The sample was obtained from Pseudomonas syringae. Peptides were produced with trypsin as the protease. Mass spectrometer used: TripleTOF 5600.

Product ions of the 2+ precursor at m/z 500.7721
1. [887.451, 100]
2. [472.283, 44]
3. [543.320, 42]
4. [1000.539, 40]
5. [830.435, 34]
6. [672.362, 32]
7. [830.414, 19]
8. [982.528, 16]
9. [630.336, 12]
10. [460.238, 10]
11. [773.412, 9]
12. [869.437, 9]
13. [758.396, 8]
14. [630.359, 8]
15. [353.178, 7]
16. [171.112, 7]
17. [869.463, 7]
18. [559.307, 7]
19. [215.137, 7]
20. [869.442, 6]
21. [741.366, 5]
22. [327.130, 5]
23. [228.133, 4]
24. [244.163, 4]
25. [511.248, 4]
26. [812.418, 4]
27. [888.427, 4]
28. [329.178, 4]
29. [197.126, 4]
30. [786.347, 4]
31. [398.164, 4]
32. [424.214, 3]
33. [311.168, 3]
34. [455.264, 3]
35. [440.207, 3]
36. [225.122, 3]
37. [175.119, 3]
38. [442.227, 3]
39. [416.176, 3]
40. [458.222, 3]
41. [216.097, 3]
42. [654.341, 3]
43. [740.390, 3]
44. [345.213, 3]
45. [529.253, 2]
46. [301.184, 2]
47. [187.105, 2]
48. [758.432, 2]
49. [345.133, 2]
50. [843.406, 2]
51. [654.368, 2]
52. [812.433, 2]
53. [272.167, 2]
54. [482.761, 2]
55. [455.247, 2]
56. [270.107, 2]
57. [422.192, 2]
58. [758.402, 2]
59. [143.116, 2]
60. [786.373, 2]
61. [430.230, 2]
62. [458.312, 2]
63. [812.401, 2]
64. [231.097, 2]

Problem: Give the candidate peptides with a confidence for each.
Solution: IGGTEAPTVR 99%

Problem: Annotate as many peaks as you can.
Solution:
y9: 887.451
y4: 472.283
y5: 543.320
prec: 1000.539
y8: 830.435
y6: 672.362
y7: 773.412
b2: 171.112
y9-H2O: 869.442
b3: 228.133
b6-H2O: 511.248
b4: 329.178
b4-H2O: 311.168
y4-NH3: 455.264
b5-H2O: 440.207
y1: 175.119
b5: 458.222
GGT internal: 216.097
b6: 529.253
a4: 301.184
y6-H2O: 654.368
y8-H2O: 812.433
y5++: 272.167
a2: 143.116
a5: 430.230
TE internal: 231.097

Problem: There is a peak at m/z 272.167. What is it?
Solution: Identity of m/z 272.167: y5++ - the last 5 residues (APTVR), charge 2+.

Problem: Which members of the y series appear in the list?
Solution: y1, y4, y5, y6, y7, y8 and y9.

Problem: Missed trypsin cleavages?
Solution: No, none.

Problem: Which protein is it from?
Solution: levansucrase (lsc1, A0A2K4WSH6), residues 394 to 403; the same sequence is also encoded elsewhere (other genes: 14).